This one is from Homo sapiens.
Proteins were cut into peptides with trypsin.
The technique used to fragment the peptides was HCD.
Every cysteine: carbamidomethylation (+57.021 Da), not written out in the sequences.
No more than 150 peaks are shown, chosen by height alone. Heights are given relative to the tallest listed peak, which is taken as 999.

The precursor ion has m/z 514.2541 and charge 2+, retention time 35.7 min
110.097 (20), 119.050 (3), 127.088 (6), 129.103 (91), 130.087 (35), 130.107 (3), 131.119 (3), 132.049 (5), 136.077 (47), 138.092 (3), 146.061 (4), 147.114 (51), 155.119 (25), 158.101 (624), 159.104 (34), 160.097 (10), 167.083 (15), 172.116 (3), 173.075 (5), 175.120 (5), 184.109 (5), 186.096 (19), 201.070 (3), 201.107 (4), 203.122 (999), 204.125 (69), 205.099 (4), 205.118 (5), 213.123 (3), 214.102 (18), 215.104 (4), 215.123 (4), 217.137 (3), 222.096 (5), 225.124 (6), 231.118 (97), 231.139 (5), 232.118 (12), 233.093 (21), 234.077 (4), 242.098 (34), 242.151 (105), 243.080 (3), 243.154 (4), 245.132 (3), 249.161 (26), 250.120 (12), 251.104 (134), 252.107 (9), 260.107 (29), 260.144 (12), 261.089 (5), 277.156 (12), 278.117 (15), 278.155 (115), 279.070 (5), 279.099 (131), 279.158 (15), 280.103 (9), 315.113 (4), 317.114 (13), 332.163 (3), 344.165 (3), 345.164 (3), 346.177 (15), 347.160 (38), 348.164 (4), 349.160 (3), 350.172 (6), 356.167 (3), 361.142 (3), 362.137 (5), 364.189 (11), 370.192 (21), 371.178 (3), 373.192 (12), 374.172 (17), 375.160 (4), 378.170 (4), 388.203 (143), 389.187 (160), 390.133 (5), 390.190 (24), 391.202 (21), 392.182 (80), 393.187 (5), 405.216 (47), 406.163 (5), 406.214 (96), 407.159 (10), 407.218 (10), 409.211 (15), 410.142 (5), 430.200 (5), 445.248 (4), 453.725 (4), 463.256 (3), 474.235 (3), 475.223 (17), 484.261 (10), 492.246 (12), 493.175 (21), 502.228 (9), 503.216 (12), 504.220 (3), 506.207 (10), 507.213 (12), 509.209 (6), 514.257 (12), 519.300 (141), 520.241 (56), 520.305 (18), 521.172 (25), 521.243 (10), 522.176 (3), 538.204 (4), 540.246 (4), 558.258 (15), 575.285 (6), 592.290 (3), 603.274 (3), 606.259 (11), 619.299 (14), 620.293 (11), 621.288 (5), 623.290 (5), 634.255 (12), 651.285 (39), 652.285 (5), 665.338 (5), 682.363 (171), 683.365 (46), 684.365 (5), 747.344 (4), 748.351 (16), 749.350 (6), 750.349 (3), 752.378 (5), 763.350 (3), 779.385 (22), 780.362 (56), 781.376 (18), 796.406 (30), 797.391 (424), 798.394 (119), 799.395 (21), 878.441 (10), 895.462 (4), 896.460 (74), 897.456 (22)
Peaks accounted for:
203.122,a2
797.391,y6
682.363,y5
389.187,y3-NH3
388.203,y3-H2O
519.300,y4
251.104,int N(+0.98)Y-CO
279.099,int N(+0.98)Y
798.394,y6 13C
278.155,y2
242.151,int IQ
231.118,b2
406.214,y3
129.103,y1-H2O
392.182,int N(+0.98)YI
896.460,y7
204.125,a2 13C
520.241,int N(+0.98)YIQ
780.362,y6-NH3
147.114,y1
136.077,imm. Y
405.216,int YIQ
683.365,y5 13C
130.087,y1-NH3
260.107,int QM
249.161,int YI-CO
390.190,y3-NH3 13C
897.456,y7 13C
799.395,y6 13C2
520.305,y4 13C
279.158,y2 13C
260.144,y2-H2O
514.257,precursor^2+
277.156,int YI
373.192,int IQM
232.118,b2 13C
407.218,y3 13C
521.243,int N(+0.98)YIQ 13C
252.107,int N(+0.98)Y-CO 13C
280.103,int N(+0.98)Y 13C
509.209,b4
393.187,int N(+0.98)YI 13C
684.365,y5 13C2
665.338,y5-NH3
243.154,int IQ 13C
378.170,int VN(+0.98)Y
215.104,int VN(+0.98)
130.107,y1-H2O 13C
Top candidate: MVN(+0.98)YIQMK
Chance of being right: 0.99
Formula: C45H74N10O13S2 | Calculated monoisotopic mass: 1026.4878 Da | Error: +5.7 ppm | Explained intensity: 71% | Species: Homo sapiens